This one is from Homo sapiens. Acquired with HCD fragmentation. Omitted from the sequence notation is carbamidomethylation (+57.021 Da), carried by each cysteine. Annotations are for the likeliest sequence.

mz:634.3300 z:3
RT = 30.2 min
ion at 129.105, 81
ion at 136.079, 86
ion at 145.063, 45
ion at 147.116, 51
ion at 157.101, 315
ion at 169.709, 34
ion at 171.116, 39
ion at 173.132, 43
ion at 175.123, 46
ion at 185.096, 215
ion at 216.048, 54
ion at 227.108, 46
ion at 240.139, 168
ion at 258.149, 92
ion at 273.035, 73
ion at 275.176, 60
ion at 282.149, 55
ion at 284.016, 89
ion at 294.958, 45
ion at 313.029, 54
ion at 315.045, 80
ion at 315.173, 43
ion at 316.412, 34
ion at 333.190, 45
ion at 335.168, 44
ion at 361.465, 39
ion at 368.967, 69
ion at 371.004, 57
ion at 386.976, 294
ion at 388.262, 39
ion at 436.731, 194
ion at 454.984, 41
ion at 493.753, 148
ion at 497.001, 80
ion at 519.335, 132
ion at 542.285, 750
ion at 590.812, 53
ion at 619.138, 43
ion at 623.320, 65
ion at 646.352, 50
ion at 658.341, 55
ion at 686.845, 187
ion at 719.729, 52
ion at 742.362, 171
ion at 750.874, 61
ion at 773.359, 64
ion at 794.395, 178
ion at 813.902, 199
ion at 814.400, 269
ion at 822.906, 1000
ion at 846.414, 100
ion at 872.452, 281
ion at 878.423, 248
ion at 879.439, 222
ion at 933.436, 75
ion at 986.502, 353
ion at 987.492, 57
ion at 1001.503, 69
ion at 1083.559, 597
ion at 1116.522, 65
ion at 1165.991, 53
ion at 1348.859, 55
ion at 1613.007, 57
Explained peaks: {"275.176": "y2 +QK", "388.262": "y3 +I", "794.395": "y14^2", "822.906": "y15^2 +G", "258.149": "y2-NH3", "813.902": "y15-H2O^2", "814.400": "y15-NH3^2"}
Peptide call: [+42.0106]-TLGTNPGTEDIQFPIQK
How sure: 0.50
Not ruled out: GVVDLTQEARAEGRQDR with an M+1 precursor, 0.15
Different peptides fit this precursor.